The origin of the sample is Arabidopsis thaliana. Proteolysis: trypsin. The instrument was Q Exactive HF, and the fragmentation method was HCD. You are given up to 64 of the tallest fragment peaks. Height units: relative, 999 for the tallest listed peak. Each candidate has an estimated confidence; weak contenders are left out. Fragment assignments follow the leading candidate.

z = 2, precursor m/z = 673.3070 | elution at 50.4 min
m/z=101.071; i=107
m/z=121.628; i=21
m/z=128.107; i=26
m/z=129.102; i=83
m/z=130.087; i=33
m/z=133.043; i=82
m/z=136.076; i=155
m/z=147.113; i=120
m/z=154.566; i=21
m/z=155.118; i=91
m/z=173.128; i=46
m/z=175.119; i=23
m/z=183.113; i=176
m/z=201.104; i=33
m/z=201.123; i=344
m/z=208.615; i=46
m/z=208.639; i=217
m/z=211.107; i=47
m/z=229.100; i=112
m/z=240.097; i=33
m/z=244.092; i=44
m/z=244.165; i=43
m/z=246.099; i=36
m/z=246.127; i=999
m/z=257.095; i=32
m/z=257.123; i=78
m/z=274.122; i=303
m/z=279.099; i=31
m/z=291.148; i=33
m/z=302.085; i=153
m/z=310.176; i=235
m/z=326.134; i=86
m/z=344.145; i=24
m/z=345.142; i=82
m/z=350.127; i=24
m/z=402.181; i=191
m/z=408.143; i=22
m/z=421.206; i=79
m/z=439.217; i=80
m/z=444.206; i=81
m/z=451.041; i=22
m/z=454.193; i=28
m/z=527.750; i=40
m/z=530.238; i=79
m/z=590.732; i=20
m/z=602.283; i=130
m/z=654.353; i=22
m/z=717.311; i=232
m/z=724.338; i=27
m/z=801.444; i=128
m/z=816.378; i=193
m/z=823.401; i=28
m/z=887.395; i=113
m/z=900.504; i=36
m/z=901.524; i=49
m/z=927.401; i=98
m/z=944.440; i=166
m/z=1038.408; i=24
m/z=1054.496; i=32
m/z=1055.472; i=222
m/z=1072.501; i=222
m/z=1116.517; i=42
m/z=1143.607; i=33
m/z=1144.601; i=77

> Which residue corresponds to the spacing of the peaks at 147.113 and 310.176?
That is a gap of 163.063, so it matches tyrosine (Y) (residue mass 163.063).

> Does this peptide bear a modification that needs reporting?
Yes, the peptide bears carbamidomethylation on C1.

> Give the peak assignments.
m/z 147.113: y1 +K
m/z 310.176: y2 +Y
m/z 439.217: y3 +E
m/z 602.283: y4 +Y
m/z 717.311: y5 +D
m/z 816.378: y6 +V
m/z 944.440: y7 +Q
m/z 1072.501: y8 +Q
m/z 274.122: b2 +C[+57.0215]L
m/z 402.181: b3 +Q
m/z 530.238: b4 +Q
m/z 129.102: y1-H2O
m/z 130.087: y1-NH3
m/z 421.206: y3-H2O
m/z 927.401: y7-NH3
m/z 1054.496: y8-H2O
m/z 1055.472: y8-NH3
m/z 527.750: y8-H2O(2+)
m/z 133.043: a1
m/z 246.127: a2
m/z 257.123: internal QQ
m/z 279.099: internal DY
m/z 408.143: internal DYE
m/z 101.071: immonium Q
m/z 136.076: immonium Y

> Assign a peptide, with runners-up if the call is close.
C[+57.0215]LQQVDYEYK
Conf.: 99%
Could also be: -

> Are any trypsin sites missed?
None.

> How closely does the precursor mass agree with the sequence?
Using the theoretical m/z of 673.3083, one obtains an error of -1.9 ppm.

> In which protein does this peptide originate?
Histidine-containing phosphotransfer protein 5 (AHP5, Q8L9T7), residues 119 to 128; number of other genes with the same peptide: 2.